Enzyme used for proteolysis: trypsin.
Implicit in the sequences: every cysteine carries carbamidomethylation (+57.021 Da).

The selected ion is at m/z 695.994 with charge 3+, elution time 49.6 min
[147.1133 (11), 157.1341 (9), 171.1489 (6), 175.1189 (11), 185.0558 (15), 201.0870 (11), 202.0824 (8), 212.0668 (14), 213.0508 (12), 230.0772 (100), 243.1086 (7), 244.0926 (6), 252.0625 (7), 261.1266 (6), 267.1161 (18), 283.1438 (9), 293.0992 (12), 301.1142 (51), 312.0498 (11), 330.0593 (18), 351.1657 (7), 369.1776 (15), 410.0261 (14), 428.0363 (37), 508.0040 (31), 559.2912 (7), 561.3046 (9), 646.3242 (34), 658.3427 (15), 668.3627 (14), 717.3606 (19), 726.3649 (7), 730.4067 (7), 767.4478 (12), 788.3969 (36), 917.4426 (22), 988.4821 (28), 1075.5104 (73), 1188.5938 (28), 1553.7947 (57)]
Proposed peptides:
- QISQM[+15.9949]EDEAEAAVFSSTVK | weak
Measured neutral mass: 2084.960 Da
Assigned peaks:
668.3627  y6
147.1133  y1